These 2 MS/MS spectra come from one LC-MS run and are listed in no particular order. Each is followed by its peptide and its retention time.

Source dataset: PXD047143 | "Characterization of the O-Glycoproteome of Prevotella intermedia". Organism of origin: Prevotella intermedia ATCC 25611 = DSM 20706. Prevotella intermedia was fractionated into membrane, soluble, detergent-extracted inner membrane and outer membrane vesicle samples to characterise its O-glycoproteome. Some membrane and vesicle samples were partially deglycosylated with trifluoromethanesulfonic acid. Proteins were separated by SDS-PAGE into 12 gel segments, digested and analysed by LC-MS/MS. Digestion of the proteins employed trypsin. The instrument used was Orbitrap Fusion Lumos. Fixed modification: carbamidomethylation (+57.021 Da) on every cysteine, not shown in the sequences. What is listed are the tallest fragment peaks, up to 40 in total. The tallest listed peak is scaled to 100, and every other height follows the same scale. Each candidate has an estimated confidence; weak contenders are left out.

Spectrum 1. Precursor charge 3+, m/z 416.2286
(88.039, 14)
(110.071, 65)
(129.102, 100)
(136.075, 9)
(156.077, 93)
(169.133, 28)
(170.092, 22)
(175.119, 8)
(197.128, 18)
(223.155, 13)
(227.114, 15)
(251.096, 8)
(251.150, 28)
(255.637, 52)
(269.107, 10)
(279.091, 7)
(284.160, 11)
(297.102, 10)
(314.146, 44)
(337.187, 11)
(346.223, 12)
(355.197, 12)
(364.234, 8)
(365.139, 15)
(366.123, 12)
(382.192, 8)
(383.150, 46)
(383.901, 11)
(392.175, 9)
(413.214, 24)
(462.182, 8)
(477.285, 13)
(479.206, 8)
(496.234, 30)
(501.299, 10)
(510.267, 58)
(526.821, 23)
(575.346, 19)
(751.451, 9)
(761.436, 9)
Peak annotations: imm. H = 110.07, y1 = 156.08, PV-CO internal = 169.13, PV internal = 197.13, HL-CO internal = 223.16, y2 = 227.11, HL internal = 251.15, y5 2+ = 255.64, MH internal = 269.11, PVS internal = 284.16, y3 = 314.15, PVSA internal = 355.20, HLL internal = 364.23, b3-H2O = 365.14, b3-NH3 = 366.12, MHL internal = 382.19, b3 = 383.15, y4 = 413.21, b4-NH3 = 479.21, b4 = 496.23, y9 2+ = 501.30, y5 = 510.27, y7 = 751.45
Candidate: NMHLLKPVSAH
Probability correct: 0.99
Alternative assignments: none
RT: 25.4 min

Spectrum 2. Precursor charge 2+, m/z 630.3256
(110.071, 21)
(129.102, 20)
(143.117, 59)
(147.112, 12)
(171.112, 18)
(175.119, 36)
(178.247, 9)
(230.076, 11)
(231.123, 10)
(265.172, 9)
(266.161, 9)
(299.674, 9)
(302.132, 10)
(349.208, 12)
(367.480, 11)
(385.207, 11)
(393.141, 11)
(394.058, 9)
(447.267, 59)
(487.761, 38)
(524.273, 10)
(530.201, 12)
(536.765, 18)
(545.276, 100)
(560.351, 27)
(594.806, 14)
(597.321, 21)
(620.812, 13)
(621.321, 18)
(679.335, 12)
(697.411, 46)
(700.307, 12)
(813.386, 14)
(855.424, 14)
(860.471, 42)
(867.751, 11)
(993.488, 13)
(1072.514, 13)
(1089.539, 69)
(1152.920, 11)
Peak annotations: imm. H = 110.07, a2 = 143.12, b2 = 171.11, y1 = 175.12, N(deam)N internal = 230.08, y6 2+ = 349.21, N(deam)NY internal = 393.14, y4 = 447.27, y8 2+ = 487.76, N(deam)NYH internal = 530.20, y9-NH3 2+ = 536.77, y9 2+ = 545.28, y5 = 560.35, y10 2+ = 594.81, prec-H2O 2+ = 621.32, y6 = 697.41, b6 = 700.31, b7 = 813.39, y7 = 860.47, y9-NH3 = 1072.51, y9 = 1089.54
Candidate: AVN(deam)NYHISGKR
Probability correct: 0.90
Alternative assignments: AVNN(deam)YHISGKR, 0.05
Same sequence; the site is what is uncertain.
RT: 20.2 min